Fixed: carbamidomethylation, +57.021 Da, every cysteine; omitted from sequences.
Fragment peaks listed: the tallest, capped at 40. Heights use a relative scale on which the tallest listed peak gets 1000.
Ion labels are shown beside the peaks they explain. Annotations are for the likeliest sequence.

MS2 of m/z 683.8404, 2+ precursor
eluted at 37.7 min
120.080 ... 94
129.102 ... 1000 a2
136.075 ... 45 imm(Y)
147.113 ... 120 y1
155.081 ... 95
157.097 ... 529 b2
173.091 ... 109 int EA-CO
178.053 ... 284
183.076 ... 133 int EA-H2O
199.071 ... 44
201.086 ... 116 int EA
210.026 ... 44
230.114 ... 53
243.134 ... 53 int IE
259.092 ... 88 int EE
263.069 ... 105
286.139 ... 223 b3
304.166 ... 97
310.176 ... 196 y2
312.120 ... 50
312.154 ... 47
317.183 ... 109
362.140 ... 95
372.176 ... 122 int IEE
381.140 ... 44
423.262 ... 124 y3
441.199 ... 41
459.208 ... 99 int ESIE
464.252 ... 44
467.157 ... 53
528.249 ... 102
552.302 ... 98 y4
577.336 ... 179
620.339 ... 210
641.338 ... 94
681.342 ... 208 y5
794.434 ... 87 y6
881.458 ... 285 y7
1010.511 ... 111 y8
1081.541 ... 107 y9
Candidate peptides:
1) GVEAESIEELYK | 99%
Explained intensity: 67%
Bond coverage: 10 of 11

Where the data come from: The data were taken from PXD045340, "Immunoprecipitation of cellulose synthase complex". This sample is of Arabidopsis thaliana origin. Sample conditions: material: seedlings; genotype: expressing LTi6b-GFP; treatment: control bait LTi6b-GFP; time: 10 days old; extract: GFP-Trap immunoprecipitation, on-bead trypsin digest. Proteolysis: trypsin. The instrument was Q Exactive, and the fragmentation method was HCD.